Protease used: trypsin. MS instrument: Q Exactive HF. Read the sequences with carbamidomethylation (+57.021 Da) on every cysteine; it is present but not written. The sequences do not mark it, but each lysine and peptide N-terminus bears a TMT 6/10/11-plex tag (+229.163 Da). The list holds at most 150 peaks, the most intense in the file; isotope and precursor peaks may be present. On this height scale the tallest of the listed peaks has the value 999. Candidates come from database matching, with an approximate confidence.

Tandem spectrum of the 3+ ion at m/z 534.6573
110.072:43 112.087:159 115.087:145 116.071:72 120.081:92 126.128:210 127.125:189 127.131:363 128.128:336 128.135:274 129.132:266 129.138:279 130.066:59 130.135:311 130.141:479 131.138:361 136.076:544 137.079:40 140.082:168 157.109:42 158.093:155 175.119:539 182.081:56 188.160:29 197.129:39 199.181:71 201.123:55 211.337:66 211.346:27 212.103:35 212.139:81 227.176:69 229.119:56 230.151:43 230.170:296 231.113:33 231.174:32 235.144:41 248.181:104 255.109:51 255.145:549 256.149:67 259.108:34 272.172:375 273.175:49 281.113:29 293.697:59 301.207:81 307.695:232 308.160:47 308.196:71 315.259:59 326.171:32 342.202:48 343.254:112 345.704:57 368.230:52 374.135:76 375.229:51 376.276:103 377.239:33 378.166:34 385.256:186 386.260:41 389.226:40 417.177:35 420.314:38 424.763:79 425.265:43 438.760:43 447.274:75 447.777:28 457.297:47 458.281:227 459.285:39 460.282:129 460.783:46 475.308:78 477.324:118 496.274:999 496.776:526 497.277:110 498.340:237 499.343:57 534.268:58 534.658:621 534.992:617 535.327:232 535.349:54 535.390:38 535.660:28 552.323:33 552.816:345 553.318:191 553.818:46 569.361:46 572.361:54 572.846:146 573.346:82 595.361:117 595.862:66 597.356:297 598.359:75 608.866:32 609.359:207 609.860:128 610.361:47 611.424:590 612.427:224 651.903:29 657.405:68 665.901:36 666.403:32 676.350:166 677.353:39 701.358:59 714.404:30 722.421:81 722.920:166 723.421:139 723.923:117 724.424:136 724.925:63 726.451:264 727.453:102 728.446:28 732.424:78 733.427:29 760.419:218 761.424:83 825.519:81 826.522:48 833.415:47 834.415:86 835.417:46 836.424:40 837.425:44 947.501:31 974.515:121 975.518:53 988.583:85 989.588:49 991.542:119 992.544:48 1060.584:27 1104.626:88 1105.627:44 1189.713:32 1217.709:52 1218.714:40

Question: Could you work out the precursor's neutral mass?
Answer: 1600.950 Da, calculated as (m/z − 1.00728) × 3.

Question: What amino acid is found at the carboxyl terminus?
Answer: It is arginine (R).

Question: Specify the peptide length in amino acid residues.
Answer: It has 11 residues.

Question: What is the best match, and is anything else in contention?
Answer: LDRYVDLIIPR (prob. 99%)

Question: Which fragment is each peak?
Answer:
175.119 y1
272.172 y2
385.256 y3
498.340 y4
611.424 y5
726.451 y6
825.519 y7
988.583 y8
572.846 y9²⁺
343.254 b1
458.281 b2
307.695 b3²⁺
389.226 b4²⁺
438.760 b5²⁺
991.542 b6
496.274 b6²⁺
1104.626 b7
552.816 b7²⁺
1217.709 b8
609.359 b8²⁺
665.901 b9²⁺
157.109 y1-H2O
158.093 y1-NH3
255.145 y2-NH3
368.230 y3-NH3
597.356 b3-NH3
760.419 b4-NH3
974.515 b6-NH3
315.259 a1
1189.713 a8
534.658 p³⁺
199.181 internal-LI-CO
201.123 internal-DL-CO
227.176 internal-LI
229.119 internal-DL
342.202 internal-DLI
378.166 internal-YVD
534.268 internal-DRYV
112.087 R-NH3 immonium
136.076 Y immonium
230.170 intact tag
126.128 tag reporter
127.125 tag reporter
127.131 tag reporter
128.128 tag reporter
128.135 tag reporter
129.132 tag reporter
129.138 tag reporter
130.135 tag reporter
130.141 tag reporter
131.138 tag reporter
137.079 Y immonium M+1
231.174 intact tag M+1
256.149 y2-NH3 M+1
273.175 y2 M+1
308.196 b3²⁺ M+1
386.260 y3 M+1
459.285 b2 M+1
496.776 b6²⁺ M+1
497.277 b6²⁺ M+2
499.343 y4 M+1
534.992 p³⁺ M+1
535.327 p³⁺ M+2
535.660 p³⁺ M+3
553.318 b7²⁺ M+1
553.818 b7²⁺ M+2
573.346 y9²⁺ M+1
598.359 b3-NH3 M+1
609.860 b8²⁺ M+1
610.361 b8²⁺ M+2
612.427 y5 M+1
666.403 b9²⁺ M+1
727.453 y6 M+1
761.424 b4-NH3 M+1
826.522 y7 M+1
975.518 b6-NH3 M+1
989.588 y8 M+1
992.544 b6 M+1
1105.627 b7 M+1
1218.714 b8 M+1

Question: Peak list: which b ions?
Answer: b1, b2, b3, b4, b5, b6, b7, b8 and b9.

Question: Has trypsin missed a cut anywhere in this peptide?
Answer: 1 skipped, after R3.